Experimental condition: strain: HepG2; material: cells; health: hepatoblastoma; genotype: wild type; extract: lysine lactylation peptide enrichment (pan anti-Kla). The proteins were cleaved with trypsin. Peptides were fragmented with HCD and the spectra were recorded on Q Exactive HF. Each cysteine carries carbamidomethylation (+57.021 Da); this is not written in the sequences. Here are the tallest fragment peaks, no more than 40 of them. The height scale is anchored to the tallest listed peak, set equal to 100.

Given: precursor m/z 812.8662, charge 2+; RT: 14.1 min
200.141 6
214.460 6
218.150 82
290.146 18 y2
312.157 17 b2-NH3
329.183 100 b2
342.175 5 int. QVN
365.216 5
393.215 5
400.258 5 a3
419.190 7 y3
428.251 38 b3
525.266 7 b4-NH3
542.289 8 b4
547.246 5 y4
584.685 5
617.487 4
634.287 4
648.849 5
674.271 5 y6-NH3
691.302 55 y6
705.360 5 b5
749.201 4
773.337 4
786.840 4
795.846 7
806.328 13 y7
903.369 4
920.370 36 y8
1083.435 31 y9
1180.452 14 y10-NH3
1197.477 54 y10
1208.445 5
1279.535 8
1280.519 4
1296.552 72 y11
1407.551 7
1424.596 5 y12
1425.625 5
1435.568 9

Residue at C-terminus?
R = arginine.

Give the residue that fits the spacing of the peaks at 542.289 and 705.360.
The spacing comes out at 163.071. That corresponds to tyrosine (Y), residue mass 163.063.

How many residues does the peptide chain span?
Number of residues: 13.

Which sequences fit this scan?
K(+72.02)QVNYNDGSQEDR
Probability correct: 90%
Runners-up: none

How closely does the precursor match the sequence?
Calculated m/z 812.8635 implies an error of +3.3 ppm.

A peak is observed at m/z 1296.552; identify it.
m/z 1296.552 is due to y11, that is, the last 11 residues (VNYNDGSQEDR), charge 1+.

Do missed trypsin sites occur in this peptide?
There are none.

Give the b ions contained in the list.
b2, b3, b4 and b5.